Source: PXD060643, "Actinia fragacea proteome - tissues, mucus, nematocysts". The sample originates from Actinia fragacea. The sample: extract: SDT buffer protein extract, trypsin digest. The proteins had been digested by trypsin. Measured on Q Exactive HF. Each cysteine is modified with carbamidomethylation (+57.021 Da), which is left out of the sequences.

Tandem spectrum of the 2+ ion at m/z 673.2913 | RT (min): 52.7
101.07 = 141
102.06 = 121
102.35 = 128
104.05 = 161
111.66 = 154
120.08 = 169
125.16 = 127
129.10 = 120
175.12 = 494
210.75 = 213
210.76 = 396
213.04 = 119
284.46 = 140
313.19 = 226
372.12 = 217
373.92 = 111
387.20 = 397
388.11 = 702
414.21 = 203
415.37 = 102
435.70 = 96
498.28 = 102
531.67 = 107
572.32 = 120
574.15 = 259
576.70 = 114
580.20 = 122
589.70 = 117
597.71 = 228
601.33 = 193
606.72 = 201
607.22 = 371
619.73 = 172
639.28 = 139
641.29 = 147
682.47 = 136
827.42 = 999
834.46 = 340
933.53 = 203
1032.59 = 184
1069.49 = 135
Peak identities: y1 +R = 175.12 | y3 +PD = 387.20 | y5 +TL = 601.33 | y7 +PE = 827.42 | y7²⁺ = 414.21 | b3 +[-17.0265]-QEM[+15.9949] = 388.11 | p-CH4SO²⁺ = 641.29 | imm Q = 101.07 | imm E = 102.06 | imm M = 104.05
Peptide matches:
1. [-17.0265]-QEM[+15.9949]MPETLPDR [60%]
2. [-17.0265]-QEMM[+15.9949]PETLPDR [40%]
Protein match: Microtubule-associated protein futsch-like (LOC116298974, A0A6P8ICI1)